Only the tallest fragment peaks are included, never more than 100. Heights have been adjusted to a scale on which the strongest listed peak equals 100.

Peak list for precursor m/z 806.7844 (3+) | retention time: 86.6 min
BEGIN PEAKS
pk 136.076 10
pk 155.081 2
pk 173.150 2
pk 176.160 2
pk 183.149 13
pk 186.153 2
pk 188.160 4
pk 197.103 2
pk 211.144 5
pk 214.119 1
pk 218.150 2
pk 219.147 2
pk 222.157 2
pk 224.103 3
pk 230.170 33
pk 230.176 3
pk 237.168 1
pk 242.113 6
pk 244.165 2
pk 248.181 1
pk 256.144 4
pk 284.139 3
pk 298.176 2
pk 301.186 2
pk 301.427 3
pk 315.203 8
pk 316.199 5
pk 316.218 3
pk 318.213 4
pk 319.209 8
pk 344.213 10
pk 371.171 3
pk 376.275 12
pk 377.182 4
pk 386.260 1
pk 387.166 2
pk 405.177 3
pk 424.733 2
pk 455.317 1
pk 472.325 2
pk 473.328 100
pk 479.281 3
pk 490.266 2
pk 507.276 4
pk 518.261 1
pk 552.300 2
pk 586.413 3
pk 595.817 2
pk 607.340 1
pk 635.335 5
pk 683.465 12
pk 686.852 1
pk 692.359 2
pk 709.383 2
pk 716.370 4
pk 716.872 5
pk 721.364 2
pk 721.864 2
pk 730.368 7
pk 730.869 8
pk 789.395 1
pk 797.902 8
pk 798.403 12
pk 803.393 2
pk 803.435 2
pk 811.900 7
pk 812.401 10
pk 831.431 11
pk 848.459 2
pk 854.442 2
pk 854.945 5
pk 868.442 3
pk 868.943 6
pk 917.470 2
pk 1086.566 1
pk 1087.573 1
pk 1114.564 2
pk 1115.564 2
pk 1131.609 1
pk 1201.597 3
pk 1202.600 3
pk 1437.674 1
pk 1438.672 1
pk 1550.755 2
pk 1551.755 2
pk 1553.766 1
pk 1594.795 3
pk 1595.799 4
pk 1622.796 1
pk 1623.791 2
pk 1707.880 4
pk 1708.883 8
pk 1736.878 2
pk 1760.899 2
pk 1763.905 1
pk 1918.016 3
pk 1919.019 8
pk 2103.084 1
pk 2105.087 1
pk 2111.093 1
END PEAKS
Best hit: [+229.1629]-NYQGRPWSPGSYLPIPK[+229.1629], 0.99
Modifications: a TMT 6/10/11-plex tag on the N-terminus and a TMT 6/10/11-plex tag on K17; Elemental formula: C108[13C]8H174N26[15N]2O28; Intensity explained: 66%; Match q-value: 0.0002; Source protein: Netrin-G1 (Ntng1, Q8R4G0); Observed mass: 2417.331 Da
Ions assigned: 376.275 -> y(1), 473.328 -> y(2), 237.168 -> y(2)++, 586.413 -> y(3), 683.465 -> y(4), 344.213 -> b(1), 507.276 -> b(2), 635.335 -> b(3), 692.359 -> b(4), 848.459 -> b(5), 424.733 -> b(5)++, 686.852 -> b(10)++, 730.368 -> b(11)++, 1622.796 -> b(12), 811.900 -> b(12)++, 868.442 -> b(13)++, 455.317 -> y(2)-H2O, 831.431 -> b(5)-NH3, 1114.564 -> b(7)-NH3, 1201.597 -> b(8)-NH3, 721.364 -> b(11)-H2O++, 803.393 -> b(12)-NH3++, 316.218 -> a(1), 479.281 -> a(2), 607.340 -> a(3), 1594.795 -> a(12), 155.081 -> internal PG, 183.149 -> internal LP-CO, 211.144 -> internal LP, 224.103 -> internal SPG-H2O, 242.113 -> internal SPG, 256.144 -> internal PW-CO, 284.139 -> internal PW, 371.171 -> internal PWS, 405.177 -> internal PGSY, 518.261 -> internal PGSYL, 136.076 -> Y immonium, 230.170 -> cleaved tag, 721.864 -> b(11)-H2O++ isotope, 730.869 -> b(11)++ isotope, 812.401 -> b(12)++ isotope, 1115.564 -> b(7)-NH3 isotope, 1202.600 -> b(8)-NH3 isotope, 1595.799 -> a(12) isotope, 1623.791 -> b(12) isotope

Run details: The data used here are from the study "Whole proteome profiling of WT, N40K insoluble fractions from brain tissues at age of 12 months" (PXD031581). The biological source of the sample is Mus musculus. Recorded for this sample: run type: fraction series; material: hippocampus; time: 12 months of age; extract: RIPA-insoluble fraction (8 M urea, 2% SDS); tmt mix: wild type and N40K transgenic; fraction: 30. The protease here was trypsin. Instrument = Q Exactive HF; fragmentation = HCD.